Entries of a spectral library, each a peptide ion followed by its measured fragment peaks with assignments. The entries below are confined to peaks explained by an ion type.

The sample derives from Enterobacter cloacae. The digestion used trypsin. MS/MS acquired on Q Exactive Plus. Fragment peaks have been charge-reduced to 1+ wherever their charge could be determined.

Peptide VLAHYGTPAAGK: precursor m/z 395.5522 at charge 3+
[
(86.097, 10000) <imm. L/I>
(110.072, 4858) <imm. H>
(901.454, 4368) <y9>
(764.394, 3667) <y8>
(443.264, 3142) <y5>
(209.104, 3130) <AH internal>
(129.103, 3066) <y1-H2O>
(159.077, 2971) <GT internal>
(136.076, 2966) <imm. Y>
(185.165, 2695) <a2>
(275.171, 2505) <y3>
(84.082, 2491) <imm. K-NH3>
(204.135, 1993) <y2>
(972.490, 1694) <y10>
(222.135, 1641) <y5(2+)>
(601.333, 1580) <y7>
(147.113, 1560) <y1>
(322.188, 1525) <LAH internal>
(130.087, 1240) <y1-NH3>
(346.210, 1202) <y4>
(1085.579, 1033) <y11>
(372.167, 869) <AHY internal>
(169.098, 747) <PA internal>
(240.135, 735) <PAA internal>
(301.130, 720) <HY internal>
]
Posterior probability: 0.99

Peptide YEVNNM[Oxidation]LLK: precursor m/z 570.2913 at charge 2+
[
(136.076, 10000) <imm. Y>
(265.119, 6001) <a2>
(86.097, 4446) <imm. L/I>
(293.114, 3972) <b2>
(847.475, 2754) <y7>
(783.474, 2727) <y7-CH4SO>
(84.082, 2083) <imm. K-NH3>
(748.404, 1991) <y6>
(129.103, 1682) <y1-H2O>
(147.113, 1111) <y1>
(84.045, 840) <imm. E-H2O>
(102.055, 812) <imm. E>
(912.511, 764) <y8-CH4SO>
(976.518, 727) <y8>
(634.359, 642) <y5>
(130.086, 620) <y1-NH3>
(260.198, 535) <y2>
(87.056, 369) <imm. N>
(489.214, 351) <NNM[Oxidation]L internal>
(376.128, 321) <NNM[Oxidation] internal>
(373.282, 316) <y3>
]
Posterior probability: 0.99

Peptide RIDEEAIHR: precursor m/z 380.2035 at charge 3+
[
(86.097, 10000) <imm. L/I>
(110.072, 3953) <imm. H>
(175.119, 3486) <y1>
(312.178, 2561) <y2>
(102.056, 2345) <imm. E>
(84.045, 1921) <imm. E-H2O>
(385.220, 1873) <b3>
(643.306, 1783) <b5>
(514.263, 1768) <b4>
(425.262, 1660) <y3>
(496.301, 1334) <y4>
(714.341, 1165) <b6>
(88.040, 623) <imm. D>
]
Posterior probability: 0.99